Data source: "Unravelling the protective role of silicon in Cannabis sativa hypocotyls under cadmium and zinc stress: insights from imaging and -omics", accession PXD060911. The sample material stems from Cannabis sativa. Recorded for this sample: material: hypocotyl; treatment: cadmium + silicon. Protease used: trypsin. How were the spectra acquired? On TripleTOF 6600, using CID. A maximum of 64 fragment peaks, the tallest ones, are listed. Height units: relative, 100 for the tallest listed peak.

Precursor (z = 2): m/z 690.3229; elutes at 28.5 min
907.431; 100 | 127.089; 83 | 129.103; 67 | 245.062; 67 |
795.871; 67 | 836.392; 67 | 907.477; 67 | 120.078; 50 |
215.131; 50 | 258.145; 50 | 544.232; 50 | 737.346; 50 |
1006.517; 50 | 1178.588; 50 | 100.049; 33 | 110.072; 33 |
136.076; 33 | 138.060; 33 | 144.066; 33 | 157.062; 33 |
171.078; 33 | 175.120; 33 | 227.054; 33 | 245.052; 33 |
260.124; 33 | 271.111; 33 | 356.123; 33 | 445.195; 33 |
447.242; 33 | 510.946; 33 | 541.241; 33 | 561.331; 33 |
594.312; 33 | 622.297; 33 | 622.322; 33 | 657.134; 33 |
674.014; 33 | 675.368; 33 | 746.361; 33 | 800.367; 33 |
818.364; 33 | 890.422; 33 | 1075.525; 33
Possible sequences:
1) SNGDVAVDFYHR - 98%
Mods: none | Formula: C60H86N18O20 | Calculated mass: 1378.6266 Da | Precursor error: +3.4 ppm | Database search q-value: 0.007 | Residues the ladder does not order: S1-D4, F9-H11
Peak labels: y1 (175.120); y4 (622.297); y5 (737.346); y6 (836.392); y7 (907.431); y8 (1006.517); b6 (544.232); y7-NH3 (890.422); b4-H2O (356.123); Imm-H (110.072); Imm-F (120.078); Imm-Y (136.076)